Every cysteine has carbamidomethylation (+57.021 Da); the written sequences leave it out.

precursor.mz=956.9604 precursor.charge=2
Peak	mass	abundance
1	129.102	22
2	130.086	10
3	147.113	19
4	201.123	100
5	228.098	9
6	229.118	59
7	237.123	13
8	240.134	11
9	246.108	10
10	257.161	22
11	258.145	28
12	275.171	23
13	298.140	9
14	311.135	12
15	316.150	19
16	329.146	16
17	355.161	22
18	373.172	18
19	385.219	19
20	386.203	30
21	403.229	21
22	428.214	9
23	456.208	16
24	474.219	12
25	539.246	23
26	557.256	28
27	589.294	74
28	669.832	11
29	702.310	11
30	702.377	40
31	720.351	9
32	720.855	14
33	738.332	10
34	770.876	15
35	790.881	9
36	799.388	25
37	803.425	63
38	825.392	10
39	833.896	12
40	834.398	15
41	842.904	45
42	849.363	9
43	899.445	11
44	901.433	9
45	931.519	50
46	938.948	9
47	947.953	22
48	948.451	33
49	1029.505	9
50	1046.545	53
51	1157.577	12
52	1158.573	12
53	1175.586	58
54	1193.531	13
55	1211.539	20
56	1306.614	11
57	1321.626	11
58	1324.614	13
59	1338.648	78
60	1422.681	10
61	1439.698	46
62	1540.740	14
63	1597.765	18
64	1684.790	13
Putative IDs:
1. DLSGTTYEDKTLGEQQK	almost certain
PTMs: none; Molecular formula: C80H129N21O33; Calculated monoisotopic mass: 1911.9062 Da; Precursor error: +0.0 ppm; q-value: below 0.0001; Measured neutral mass: 1911.906 Da; Residues the ladder does not order: G13-E14
Fragment matches: 129.102 -> y_1-18, 130.086 -> y_1-17, 147.113 -> y_1, 201.123 -> a_2, 228.098 -> SGT-18 internal, 229.118 -> b_2, 246.108 -> SGT internal, 257.161 -> y_2-18, 258.145 -> y_2-17, 275.171 -> y_2, 298.140 -> b_3-18, 316.150 -> b_3, 355.161 -> b_4-18, 373.172 -> b_4, 385.219 -> y_3-18, 386.203 -> y_3-17, 403.229 -> y_3, 428.214 -> LGEQ internal, 456.208 -> b_5-18, 474.219 -> b_5, 557.256 -> b_6-18, 589.294 -> y_5, 669.832 -> y_11(2+), 702.377 -> y_6, 720.351 -> y_12(2+), 720.855 -> y_12(2+) isotope, 738.332 -> b_7, 770.876 -> y_13(2+), 790.881 -> y_14-17(2+), 799.388 -> y_14(2+), 803.425 -> y_7, 833.896 -> y_15-18(2+), 834.398 -> y_15-17(2+), 842.904 -> y_15(2+), 849.363 -> b_8-18, 899.445 -> y_16(2+), 931.519 -> y_8, 947.953 -> precursor-18(2+), 948.451 -> precursor-17(2+), 1046.545 -> y_9, 1157.577 -> y_10-18, 1158.573 -> y_10-18 isotope, 1175.586 -> y_10, 1193.531 -> b_11-18, 1211.539 -> b_11, 1306.614 -> b_12-18, 1321.626 -> y_11-17, 1324.614 -> b_12, 1338.648 -> y_11, 1422.681 -> y_12-17, 1439.698 -> y_12, 1540.740 -> y_13, 1597.765 -> y_14, 1684.790 -> y_15

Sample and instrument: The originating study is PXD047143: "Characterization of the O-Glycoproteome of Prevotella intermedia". This sample is of Prevotella intermedia ATCC 25611 = DSM 20706 origin. Sample conditions: strain: ATCC 25611. The peptides come from proteins digested with trypsin. The peptides were measured on Orbitrap Fusion Lumos.